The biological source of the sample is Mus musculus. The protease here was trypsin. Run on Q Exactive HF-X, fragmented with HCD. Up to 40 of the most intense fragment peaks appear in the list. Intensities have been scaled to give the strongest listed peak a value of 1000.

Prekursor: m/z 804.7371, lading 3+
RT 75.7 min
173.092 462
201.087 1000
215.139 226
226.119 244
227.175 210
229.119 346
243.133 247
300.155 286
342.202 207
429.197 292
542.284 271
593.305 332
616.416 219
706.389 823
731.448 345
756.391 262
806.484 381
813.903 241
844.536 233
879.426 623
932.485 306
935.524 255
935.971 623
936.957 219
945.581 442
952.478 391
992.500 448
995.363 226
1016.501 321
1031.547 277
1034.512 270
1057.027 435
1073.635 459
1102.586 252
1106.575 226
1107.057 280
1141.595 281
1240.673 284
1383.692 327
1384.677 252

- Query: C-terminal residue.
  Lysine, written K.

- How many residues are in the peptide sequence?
  It contains 21 residues.

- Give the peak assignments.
  806.484 y7, 935.524 y8, 1383.692 y12, 756.391 y13++, 813.903 y14++, 879.426 y15++, 935.971 y16++, 992.500 y17++, 1057.027 y18++, 1106.575 y19++, 201.087 b2, 300.155 b3, 429.197 b4, 542.284 b5, 173.092 a2, 215.139 int. EL-CO, 227.175 int. LI, 229.119 int. EV, 243.133 int. EL, 342.202 int. VEL

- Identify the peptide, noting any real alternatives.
  AEVELIMDKGDEFEFLEKAAK - 0.99